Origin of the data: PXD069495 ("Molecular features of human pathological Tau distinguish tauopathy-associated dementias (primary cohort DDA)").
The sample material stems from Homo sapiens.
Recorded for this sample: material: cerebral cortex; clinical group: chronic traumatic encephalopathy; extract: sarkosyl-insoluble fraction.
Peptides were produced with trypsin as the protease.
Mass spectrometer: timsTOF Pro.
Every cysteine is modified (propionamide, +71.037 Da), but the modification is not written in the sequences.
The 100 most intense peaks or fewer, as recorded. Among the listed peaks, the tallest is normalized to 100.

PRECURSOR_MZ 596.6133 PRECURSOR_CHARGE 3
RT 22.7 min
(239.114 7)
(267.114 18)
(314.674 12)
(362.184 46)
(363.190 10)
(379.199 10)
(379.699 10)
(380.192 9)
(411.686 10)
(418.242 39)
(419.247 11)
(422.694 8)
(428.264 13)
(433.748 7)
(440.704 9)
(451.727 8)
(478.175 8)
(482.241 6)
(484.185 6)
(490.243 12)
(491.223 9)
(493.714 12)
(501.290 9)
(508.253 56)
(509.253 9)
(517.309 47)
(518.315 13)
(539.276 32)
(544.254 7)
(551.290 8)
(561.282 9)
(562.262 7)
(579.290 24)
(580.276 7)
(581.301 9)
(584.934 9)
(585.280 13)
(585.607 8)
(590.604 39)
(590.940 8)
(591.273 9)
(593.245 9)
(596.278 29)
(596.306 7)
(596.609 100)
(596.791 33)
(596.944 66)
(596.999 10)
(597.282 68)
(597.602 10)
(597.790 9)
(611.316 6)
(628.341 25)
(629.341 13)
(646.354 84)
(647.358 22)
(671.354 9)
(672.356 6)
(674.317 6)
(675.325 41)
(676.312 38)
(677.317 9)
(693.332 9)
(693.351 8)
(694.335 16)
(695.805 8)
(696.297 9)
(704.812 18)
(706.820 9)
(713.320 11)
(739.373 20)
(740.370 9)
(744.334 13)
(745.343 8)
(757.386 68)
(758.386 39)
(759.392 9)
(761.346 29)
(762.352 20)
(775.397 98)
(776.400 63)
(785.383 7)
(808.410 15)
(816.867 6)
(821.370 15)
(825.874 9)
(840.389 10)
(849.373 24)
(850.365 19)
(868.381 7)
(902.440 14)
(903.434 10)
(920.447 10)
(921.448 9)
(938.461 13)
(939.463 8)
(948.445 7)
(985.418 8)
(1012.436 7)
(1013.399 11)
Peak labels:
* 418.242 = y3
* 517.309 = y4
* 646.354 = y5
* 775.397 = y6
* 938.461 = y7
* 704.812 = y11++
* 761.346 = y12++
* 825.874 = y13++
* 267.114 = b2
* 380.192 = b3
* 508.253 = b4
* 579.290 = b5
* 676.312 = b6
* 850.365 = b7
* 628.341 = y5-H2O
* 314.674 = y5-H2O++
* 757.386 = y6-H2O
* 379.199 = y6-H2O++
* 920.447 = y7-H2O
* 695.805 = y11-H2O++
* 696.297 = y11-NH3++
* 816.867 = y13-H2O++
* 362.184 = b3-H2O
* 490.243 = b4-H2O
* 491.223 = b4-NH3
* 561.282 = b5-H2O
* 562.262 = b5-NH3
* 239.114 = a2
* 590.604 = precursor-H2O+++
* 596.609 = precursor+++
* 363.190 = b3-H2O M+1
* 419.247 = y3 M+1
* 509.253 = b4 M+1
* 518.315 = y4 M+1
* 590.940 = precursor-H2O+++ M+1
* 591.273 = precursor-H2O+++ M+2
* 596.944 = precursor+++ M+1
* 597.282 = precursor+++ M+2
* 629.341 = y5-H2O M+1
* 647.358 = y5 M+1
* 677.317 = b6 M+1
* 758.386 = y6-H2O M+1
* 759.392 = y6-H2O M+2
* 776.400 = y6 M+1
* 921.448 = y7-H2O M+1
* 939.463 = y7 M+1
Likeliest peptide: HELQAN(-17.03)CYEEVKDR
Confidence: 0.75
Measured neutral mass: 1786.818 Da